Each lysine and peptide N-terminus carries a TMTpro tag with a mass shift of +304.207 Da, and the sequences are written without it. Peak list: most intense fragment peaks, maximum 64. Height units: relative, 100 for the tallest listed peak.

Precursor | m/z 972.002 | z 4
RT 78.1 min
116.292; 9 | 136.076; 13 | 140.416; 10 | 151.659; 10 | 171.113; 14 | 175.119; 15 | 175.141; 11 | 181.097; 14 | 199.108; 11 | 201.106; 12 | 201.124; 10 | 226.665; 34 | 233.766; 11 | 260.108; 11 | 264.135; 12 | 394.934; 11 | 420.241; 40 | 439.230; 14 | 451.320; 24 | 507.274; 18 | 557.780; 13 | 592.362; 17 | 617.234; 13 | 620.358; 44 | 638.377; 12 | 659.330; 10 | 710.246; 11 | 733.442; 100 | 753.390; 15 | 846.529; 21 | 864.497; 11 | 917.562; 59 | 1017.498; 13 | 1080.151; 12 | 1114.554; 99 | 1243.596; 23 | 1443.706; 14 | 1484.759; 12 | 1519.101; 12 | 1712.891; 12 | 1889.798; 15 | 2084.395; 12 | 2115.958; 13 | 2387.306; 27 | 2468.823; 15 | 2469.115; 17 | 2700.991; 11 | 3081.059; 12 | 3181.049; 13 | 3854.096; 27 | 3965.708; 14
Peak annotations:
- y1, 175.119
- y3, 439.230
- y6, 753.390
- y8, 1017.498
- y9, 1114.554
- y9(2+), 557.780
- y10, 1243.596
- y12, 1443.706
- b1, 420.241
- b2, 507.274
- b3, 620.358
- b4, 733.442
- b5, 846.529
- b6, 917.562
- a3, 592.362
- internal LG, 171.113
- internal PT-H2O, 181.097
- internal PT, 199.108
- internal SL, 201.124
- immonium Y, 136.076
Proposed sequence: N[Deamidated]SLLIAPMPTASTAQILGNNESIEPYTSNIYTR
ID confidence: 90%
Chemical formula: C164[13C]7H275N41[15N]2O57S
Calculated monoisotopic mass: 3883.9838 Da
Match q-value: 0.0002
Species: Homo sapiens
Neutral mass: 3883.979 Da

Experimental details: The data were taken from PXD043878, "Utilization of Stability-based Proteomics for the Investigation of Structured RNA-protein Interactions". The sample was taken from Homo sapiens. Recorded for this sample: strain: LNCaP; material: nuclear lysate. The proteins underwent trypsin digestion. These are HCD spectra acquired on Orbitrap Exploris 480.